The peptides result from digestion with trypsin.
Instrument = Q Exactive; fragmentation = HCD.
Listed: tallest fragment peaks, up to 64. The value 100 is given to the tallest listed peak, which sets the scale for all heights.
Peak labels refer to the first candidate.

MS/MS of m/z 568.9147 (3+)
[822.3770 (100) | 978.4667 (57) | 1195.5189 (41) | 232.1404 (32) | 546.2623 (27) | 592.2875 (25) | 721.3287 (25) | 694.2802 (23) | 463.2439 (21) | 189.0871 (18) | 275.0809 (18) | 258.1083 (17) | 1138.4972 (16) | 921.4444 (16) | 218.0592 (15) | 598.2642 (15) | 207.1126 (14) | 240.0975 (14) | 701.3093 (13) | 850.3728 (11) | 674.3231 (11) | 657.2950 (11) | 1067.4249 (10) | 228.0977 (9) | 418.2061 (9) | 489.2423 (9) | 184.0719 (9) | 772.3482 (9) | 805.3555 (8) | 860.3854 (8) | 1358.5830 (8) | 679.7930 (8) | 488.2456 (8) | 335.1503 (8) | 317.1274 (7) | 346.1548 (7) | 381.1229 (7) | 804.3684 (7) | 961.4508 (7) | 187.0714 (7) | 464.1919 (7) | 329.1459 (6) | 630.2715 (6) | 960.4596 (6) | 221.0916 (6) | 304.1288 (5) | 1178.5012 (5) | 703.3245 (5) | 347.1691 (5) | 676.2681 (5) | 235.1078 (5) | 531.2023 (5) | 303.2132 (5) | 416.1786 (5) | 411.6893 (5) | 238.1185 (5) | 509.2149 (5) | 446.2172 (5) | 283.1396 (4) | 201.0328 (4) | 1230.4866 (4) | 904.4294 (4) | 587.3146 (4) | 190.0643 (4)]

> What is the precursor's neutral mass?
1703.722 Da [(m/z − 1.00728) × 3].

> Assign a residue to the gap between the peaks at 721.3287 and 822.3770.
A residue mass of 101.0477, that of threonine (T), matches the observed gap of 101.0483.

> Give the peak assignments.
303.2132 -> y2, 463.2439 -> y3, 592.2875 -> y4, 721.3287 -> y5, 822.3770 -> y6, 411.6893 -> y6²⁺, 921.4444 -> y7, 978.4667 -> y8, 1138.4972 -> y9, 1195.5189 -> y10, 598.2642 -> y10²⁺, 1358.5830 -> y11, 679.7930 -> y11²⁺, 189.0871 -> b2, 446.2172 -> y3-NH3, 703.3245 -> y5-H2O, 804.3684 -> y6-H2O, 805.3555 -> y6-NH3, 960.4596 -> y8-H2O, 1178.5012 -> y10-NH3, 258.1083 -> b3-H2O, 329.1459 -> b4-H2O, 190.0643 -> internal GC[Carbamidomethyl]-CO, 207.1126 -> internal AY-CO, 218.0592 -> internal GC[Carbamidomethyl], 221.0916 -> internal YG, 235.1078 -> internal AY, 275.0809 -> internal GC[Carbamidomethyl]G, 317.1274 -> internal C[Carbamidomethyl]GV, 381.1229 -> internal YGC[Carbamidomethyl]

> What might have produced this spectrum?
#1 TSSAYGC[Carbamidomethyl]GVTEEC[Carbamidomethyl]RK (0.99)